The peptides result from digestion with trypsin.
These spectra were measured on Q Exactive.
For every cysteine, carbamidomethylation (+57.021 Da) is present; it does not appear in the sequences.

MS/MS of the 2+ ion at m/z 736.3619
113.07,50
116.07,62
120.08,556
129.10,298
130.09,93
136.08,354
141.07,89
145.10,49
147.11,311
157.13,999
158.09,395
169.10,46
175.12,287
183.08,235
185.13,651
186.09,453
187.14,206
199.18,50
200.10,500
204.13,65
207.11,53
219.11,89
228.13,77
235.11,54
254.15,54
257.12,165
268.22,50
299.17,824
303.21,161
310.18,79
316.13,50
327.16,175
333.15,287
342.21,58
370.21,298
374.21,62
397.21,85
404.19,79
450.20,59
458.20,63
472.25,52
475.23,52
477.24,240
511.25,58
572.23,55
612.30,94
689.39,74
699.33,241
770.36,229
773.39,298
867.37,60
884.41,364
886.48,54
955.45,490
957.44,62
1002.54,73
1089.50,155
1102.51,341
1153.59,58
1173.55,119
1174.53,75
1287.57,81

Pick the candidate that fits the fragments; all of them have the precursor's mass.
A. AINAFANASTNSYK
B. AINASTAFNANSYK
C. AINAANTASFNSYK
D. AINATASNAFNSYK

A = AINAFANASTNSYK. Number of matched b and y ions: 15 for A, 10 for B, 10 for C and 10 for D.

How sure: 99%
Annotation: immonium F (120.08), y1-18 (129.10), y1-17 (130.09), immonium Y (136.08), y1 (147.11), a2 (157.13), internal NA-28 (158.09), b2 (185.13), internal NA (186.09), internal AF (219.11), internal IN (228.13), internal ANA (257.12), b3 (299.17), y2 (310.18), internal NAF (333.15), a4 (342.21), b4 (370.21), y3 (397.21), internal NAFA (404.19), y4 (511.25), y5 (612.30), y6 (699.33), y7 (770.36), b8 (773.39), y8-17 (867.37), y8 (884.41), y9 (955.45), y10 (1102.51), y11 (1173.55)